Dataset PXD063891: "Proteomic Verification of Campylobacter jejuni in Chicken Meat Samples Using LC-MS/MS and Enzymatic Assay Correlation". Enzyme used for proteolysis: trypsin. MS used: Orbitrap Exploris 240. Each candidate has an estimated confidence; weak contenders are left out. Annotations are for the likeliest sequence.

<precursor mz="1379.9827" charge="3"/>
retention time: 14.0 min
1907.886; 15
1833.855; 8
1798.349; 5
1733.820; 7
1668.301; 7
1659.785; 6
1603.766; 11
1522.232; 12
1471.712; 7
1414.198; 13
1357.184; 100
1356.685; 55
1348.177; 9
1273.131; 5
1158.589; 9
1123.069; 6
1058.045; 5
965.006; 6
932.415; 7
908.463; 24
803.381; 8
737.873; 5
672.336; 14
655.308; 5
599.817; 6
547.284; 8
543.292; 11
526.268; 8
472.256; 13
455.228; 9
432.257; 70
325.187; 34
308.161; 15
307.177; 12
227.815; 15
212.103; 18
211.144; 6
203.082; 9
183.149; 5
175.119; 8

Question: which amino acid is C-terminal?
R, arginine.

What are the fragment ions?
175.119,y1
183.149,int PL-28
211.144,int PL
212.103,b2
307.177,b3-18
308.161,b3-17
325.187,b3
432.257,y4
455.228,b4-17
472.256,b4
526.268,b5-17
543.292,b5
547.284,y5
599.817,y12^2+
655.308,b6-17
672.336,b6
737.873,y14^2+
803.381,b7
908.463,y17^2+
932.415,b8
965.006,y18^2+
1058.045,y19^2+
1348.177,y25-17^2+
1356.685,y25^2+
1357.184,y25^2+ 13C
1414.198,y26^2+
1471.712,y27^2+
1522.232,y28^2+
1603.766,y29^2+
1659.785,y30-17^2+
1668.301,y30^2+
1733.820,y31^2+
1833.855,y33^2+

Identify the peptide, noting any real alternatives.
NPLFAEMEYTDDPATQAEWLPLMFEGRGPGQVN(+0.98)GISR [0.98]

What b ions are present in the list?
b2, b3, b4, b5, b6, b7 and b8.

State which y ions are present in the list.
y1, y4, y5, y12, y14, y17, y18, y19, y25, y26, y27, y28, y29, y30, y31 and y33.